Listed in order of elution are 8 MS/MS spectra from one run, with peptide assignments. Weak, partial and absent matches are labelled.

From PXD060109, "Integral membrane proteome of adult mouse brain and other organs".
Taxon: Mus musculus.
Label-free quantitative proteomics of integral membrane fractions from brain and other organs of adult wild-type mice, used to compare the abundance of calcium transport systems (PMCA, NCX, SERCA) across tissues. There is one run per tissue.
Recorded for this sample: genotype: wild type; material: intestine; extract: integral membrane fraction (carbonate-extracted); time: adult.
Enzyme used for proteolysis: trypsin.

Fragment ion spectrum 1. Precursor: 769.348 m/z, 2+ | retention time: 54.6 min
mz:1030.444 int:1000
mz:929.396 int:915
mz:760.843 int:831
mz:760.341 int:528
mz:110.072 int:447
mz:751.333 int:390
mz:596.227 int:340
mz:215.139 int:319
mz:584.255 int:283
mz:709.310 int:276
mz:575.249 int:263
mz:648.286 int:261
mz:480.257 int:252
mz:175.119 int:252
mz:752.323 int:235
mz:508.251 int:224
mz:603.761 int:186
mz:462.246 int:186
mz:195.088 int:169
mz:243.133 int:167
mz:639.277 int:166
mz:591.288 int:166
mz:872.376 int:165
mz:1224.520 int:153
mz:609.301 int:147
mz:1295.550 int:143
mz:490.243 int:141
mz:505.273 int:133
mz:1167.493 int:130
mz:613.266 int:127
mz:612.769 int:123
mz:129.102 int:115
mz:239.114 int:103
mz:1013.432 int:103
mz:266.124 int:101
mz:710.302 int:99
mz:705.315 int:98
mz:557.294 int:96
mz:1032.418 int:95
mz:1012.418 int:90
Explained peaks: 175.12 is y1 +R; 596.23 is y4 +SC[Carbamidomethyl]C[Propionamide]; 709.31 is y5 +L; 872.38 is y6 +Y; 929.40 is y7 +G; 1030.44 is y8 +T; 1167.49 is y9 +H; 584.26 is y9++; 1224.52 is y10 +G; 612.77 is y10++; 1295.55 is y11 +A; 648.29 is y11++; 243.13 is b2 +EL; 508.25 is b5 +AGH; 609.30 is b6 +T; 575.25 is y9-H2O++; 603.76 is y10-H2O++; 639.28 is y11-H2O++; 490.24 is b5-H2O; 591.29 is b6-H2O; 215.14 is a2; 480.26 is a5; 760.34 is prec-H2O++; 195.09 is int GH; 239.11 is int HT; 266.12 is int AGH; 110.07 is imm H; 613.27 is y10++ isotope; 760.84 is prec-H2O++ isotope
Candidate peptides:
- ELAGHTGYLSC[Carbamidomethyl]C[Propionamide]R (prob. 0.75)
Measured neutral mass: 1536.681 Da

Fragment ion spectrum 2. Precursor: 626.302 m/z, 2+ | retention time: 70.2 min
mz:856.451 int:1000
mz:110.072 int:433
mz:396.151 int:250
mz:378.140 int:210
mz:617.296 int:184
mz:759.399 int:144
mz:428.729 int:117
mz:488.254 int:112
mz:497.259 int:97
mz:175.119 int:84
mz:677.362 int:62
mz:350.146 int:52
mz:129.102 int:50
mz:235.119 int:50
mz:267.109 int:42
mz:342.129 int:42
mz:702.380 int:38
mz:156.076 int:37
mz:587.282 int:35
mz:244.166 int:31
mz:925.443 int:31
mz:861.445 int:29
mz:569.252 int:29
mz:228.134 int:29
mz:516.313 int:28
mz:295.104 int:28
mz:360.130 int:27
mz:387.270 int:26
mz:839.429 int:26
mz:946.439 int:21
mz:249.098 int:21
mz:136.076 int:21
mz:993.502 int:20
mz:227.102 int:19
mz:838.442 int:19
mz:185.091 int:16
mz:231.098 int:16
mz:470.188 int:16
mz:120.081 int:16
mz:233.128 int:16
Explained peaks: 175.12 is y1 +R; 387.27 is y3 +VL; 516.31 is y4 +E; 702.38 is y6 +GE; 759.40 is y7 +G; 856.45 is y8 +P; 428.73 is y8++; 993.50 is y9 +H; 497.26 is y9++; 396.15 is b3 +EEH; 838.44 is y8-H2O; 839.43 is y8-NH3; 488.25 is y9-H2O++; 378.14 is b3-H2O; 231.10 is a2; 617.30 is prec-H2O++; 235.12 is int HP; 249.10 is int EH-H2O; 267.11 is int EH; 470.19 is int PGGEE; 569.25 is int PGGEEV; 110.07 is imm H
Candidate peptides:
- EEHPGGEEVLR (prob. 0.99)
Modifications: none
Explained intensity: 84%
Bonds covered: 7 of 10
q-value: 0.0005
Organism: Mus musculus
Measured neutral mass: 1250.589 Da

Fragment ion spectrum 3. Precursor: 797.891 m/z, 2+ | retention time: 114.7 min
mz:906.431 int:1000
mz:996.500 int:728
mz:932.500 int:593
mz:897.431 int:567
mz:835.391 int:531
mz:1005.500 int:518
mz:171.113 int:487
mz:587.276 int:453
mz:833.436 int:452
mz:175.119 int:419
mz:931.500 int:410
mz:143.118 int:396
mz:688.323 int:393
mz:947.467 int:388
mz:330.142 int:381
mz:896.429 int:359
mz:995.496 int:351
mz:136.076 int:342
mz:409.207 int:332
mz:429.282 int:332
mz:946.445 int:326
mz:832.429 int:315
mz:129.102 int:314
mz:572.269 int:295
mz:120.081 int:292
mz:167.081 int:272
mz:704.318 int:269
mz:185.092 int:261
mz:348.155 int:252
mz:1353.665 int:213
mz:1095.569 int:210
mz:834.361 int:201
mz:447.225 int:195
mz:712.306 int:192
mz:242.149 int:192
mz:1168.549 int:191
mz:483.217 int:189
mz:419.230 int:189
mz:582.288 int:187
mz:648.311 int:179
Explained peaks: 175.12 is y1 +R; 587.28 is y5; 688.32 is y6 +T; 835.39 is y7 +F; 906.43 is y8 +A; 1005.50 is y9 +V; 1168.55 is y10 +Y; 409.21 is b4-H2O; 572.27 is b5-H2O; 330.14 is int PSY-H2O; 348.16 is int PSY; 419.23 is int VAFT; 447.23 is int PSYV; 120.08 is imm F; 136.08 is imm Y
Candidate peptides:
- [Formyl]-ITPSYVAFTPEGER (prob. 0.50)
- ITPS[Formyl]YVAFTPEGER (prob. 0.25)
- IT[Formyl]PSYVAFTPEGER (prob. 0.10)
The peaks do not settle the modification site.
Organism: Mus musculus
Measured neutral mass: 1593.767 Da

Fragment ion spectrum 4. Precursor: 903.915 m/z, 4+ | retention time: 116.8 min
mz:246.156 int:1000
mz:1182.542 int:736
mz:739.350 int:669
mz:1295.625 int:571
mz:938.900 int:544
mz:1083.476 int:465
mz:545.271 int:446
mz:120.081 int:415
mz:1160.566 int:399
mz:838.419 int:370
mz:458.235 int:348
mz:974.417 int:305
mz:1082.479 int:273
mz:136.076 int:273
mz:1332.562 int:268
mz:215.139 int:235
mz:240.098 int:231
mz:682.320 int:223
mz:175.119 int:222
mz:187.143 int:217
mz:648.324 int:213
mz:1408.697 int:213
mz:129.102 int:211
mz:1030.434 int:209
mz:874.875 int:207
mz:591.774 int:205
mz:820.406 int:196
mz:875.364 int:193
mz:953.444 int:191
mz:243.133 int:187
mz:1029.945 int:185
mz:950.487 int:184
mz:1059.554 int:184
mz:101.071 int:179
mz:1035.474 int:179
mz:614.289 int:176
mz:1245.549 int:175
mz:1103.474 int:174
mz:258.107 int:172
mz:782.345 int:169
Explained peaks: -
Candidate peptides: none found
Measured neutral mass: 3611.631 Da

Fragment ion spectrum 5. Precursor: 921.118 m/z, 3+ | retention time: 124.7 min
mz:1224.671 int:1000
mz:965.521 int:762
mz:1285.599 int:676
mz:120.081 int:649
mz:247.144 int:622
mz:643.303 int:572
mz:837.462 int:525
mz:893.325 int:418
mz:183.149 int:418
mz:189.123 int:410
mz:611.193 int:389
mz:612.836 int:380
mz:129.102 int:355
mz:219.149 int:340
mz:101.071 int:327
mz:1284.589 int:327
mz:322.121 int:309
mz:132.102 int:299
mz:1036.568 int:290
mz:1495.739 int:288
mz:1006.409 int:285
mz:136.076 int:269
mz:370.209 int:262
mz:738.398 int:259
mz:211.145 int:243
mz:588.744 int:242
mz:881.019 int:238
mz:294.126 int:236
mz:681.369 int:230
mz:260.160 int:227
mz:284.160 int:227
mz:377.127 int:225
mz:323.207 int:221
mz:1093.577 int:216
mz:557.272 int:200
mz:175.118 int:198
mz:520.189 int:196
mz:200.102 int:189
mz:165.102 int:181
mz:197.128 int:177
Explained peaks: 132.10 is y1 +L; 189.12 is y2 +G; 260.16 is y3 +A; 1224.67 is y13; 612.84 is y13++; 322.12 is b2 +FC[Propionamide]; 611.19 is b4 +C[Carbamidomethyl]E; 893.33 is b8; 1006.41 is b9 +L; 370.21 is y4-H2O; 294.13 is a2; 323.21 is int PPK; 101.07 is imm Q; 120.08 is imm F
Candidate peptides:
- FC[Propionamide]C[Carbamidomethyl]EPAGGLTSLTEPPKGPGFGVQAGL (prob. 0.40)
Measured neutral mass: 2760.332 Da

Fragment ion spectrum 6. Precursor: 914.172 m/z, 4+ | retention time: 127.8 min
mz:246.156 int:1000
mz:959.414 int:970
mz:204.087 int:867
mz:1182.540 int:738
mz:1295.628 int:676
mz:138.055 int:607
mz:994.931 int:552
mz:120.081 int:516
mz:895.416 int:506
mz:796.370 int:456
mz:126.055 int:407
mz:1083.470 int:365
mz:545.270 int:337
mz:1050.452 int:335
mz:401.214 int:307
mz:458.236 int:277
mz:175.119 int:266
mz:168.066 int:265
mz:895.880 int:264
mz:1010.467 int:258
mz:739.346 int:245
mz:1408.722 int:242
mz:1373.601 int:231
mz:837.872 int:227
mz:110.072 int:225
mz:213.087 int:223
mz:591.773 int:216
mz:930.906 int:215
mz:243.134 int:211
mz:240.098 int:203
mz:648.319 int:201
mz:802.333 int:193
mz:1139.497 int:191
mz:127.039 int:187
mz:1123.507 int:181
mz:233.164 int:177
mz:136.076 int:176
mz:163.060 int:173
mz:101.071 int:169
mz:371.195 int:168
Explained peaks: 175.12 is y1 +R; 246.16 is y2 +A; 458.24 is y4 +PD; 545.27 is y5 +S; 739.35 is y6 +H[Carbamidomethyl]; 796.37 is y7 +G; 1010.47 is y9 +DV; 1139.50 is y10 +E; 1373.60 is y12 +SF; 837.87 is y15++ +ATE; 930.91 is y17++ +AD; 959.41 is y18++ +G; 994.93 is y19++ +A; 1083.47 is b10; 1182.54 is b11 +V; 591.77 is b11++; 1295.63 is b12 +L; 648.32 is b12++; 1408.72 is b13 +L; 1050.45 is y20-NH3++; 233.16 is a2; 213.09 is int PD; 243.13 is int LE; 371.20 is int LEQ; 101.07 is imm Q; 110.07 is imm H; 120.08 is imm F
Candidate peptides:
- FLSEHPGGEEVLLEQAGADATESFEDVGH[Carbamidomethyl]SPDAR (prob. 0.75)
Measured neutral mass: 3652.659 Da

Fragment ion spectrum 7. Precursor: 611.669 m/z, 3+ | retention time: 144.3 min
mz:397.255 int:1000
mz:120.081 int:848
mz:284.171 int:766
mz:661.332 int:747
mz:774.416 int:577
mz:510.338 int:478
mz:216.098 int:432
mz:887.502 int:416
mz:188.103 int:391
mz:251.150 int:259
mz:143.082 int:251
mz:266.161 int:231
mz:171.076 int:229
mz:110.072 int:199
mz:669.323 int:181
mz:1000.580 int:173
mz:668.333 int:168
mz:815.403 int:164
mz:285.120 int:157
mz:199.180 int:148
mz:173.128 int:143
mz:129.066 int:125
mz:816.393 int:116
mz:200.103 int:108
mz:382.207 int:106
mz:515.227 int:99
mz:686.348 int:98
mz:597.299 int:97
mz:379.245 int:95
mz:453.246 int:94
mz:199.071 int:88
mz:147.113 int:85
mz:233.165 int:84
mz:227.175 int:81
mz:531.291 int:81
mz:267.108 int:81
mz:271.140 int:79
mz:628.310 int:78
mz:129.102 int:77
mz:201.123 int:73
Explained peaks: 147.11 is y1 +K; 284.17 is y2 +H; 397.26 is y3 +L; 510.34 is y4 +L; 661.33 is y5 +C[Trioxidation]; 774.42 is y6 +L; 887.50 is y7 +L; 1000.58 is y8 +L; 216.10 is b2 +NT; 686.35 is b8; 129.10 is y1-H2O; 266.16 is y2-H2O; 379.25 is y3-H2O; 199.07 is b2-NH3; 285.12 is b3-H2O; 597.30 is b7-H2O; 668.33 is b8-H2O; 669.32 is b8-NH3; 815.40 is b9-H2O; 816.39 is b9-NH3; 188.10 is a2; 129.07 is int AG; 143.08 is int AA; 173.13 is int SL-CO; 199.18 is int LL-CO; 200.10 is int AGA; 201.12 is int SL; 227.18 is int LL; 251.15 is int LH; 271.14 is int AGAA; 515.23 is int C[Trioxidation]LLH; 110.07 is imm H; 120.08 is imm F
Candidate peptides:
- NTSLAGAAFLLLC[Trioxidation]LLHK (prob. 0.90)
Modifications: trioxidation on C13
Explained intensity: 92%
Bonds covered: 10 of 16
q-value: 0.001
Measured neutral mass: 1831.985 Da

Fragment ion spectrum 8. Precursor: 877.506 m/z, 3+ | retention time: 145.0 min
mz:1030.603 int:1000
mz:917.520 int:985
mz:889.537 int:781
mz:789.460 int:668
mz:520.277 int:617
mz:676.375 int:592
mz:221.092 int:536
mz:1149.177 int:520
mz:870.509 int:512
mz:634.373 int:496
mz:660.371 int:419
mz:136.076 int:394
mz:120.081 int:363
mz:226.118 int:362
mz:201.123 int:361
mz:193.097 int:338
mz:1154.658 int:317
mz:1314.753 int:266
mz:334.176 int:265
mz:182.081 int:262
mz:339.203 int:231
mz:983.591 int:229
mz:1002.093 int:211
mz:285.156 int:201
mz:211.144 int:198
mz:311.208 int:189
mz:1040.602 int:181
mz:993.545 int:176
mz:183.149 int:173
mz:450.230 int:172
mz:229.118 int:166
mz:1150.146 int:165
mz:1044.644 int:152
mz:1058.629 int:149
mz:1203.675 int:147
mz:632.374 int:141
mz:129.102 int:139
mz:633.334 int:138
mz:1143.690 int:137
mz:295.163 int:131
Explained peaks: 182.08 is y1 +Y; 295.16 is y2 +L; 520.28 is y5 +PGA; 676.38 is y6 +R; 789.46 is y7 +L; 917.52 is y8 +Q; 1030.60 is y9 +L; 1143.69 is y10 +L; 1314.75 is y12 +GN; 1149.18 is y22++; 221.09 is b2 +GY; 334.18 is b3 +L; 993.55 is b10; 1203.68 is b12 +PL; 193.10 is a2; 183.15 is int LP-CO; 211.14 is int LP; 226.12 is int PGA; 285.16 is int LGN; 339.20 is int PGAL; 136.08 is imm Y
Candidate peptides:
- GYLPPGPTPLPLLGNLLQLRPGALY (prob. 0.99)
Modifications: none
Explained intensity: 61%
Bonds covered: 13 of 24
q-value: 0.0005
Organism: Mus musculus
Measured neutral mass: 2629.496 Da